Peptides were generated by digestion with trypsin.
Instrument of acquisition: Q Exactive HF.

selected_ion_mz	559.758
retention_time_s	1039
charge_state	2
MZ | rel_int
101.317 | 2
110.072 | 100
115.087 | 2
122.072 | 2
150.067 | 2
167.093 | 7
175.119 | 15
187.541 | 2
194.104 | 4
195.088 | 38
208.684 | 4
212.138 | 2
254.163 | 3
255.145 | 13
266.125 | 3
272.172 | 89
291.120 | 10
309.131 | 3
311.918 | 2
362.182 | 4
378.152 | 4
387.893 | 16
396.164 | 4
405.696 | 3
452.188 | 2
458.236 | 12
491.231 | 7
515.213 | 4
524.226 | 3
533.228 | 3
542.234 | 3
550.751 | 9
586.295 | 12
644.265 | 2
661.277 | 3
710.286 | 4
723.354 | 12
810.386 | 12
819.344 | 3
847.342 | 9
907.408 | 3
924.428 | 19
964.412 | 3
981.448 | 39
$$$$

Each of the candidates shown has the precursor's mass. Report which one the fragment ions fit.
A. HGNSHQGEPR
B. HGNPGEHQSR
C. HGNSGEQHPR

HGNSHQGEPR, option A. Matched ions (b and y): 16 for A, 8 for B and 14 for C.

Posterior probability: 99%
Fragment matches: imm H (110.072), y2 (272.172), y9 (981.448), b2 (195.088), y8 (924.428), y1 (175.119), y2-NH3 (255.145), y7 (810.386), y4 (458.236), y5 (586.295), y6 (723.354), b3-H2O (291.120), precursor-H2O(2+) (550.751), b8 (847.342), y9(2+) (491.231), a2 (167.093), b5-H2O (515.213), b4-H2O (378.152), b4 (396.164), y6(2+) (362.182), y7(2+) (405.696), y8-NH3 (907.408), y2-H2O (254.163), b3 (309.131), b6 (661.277), internal HQ (266.125), internal HQGE (452.188)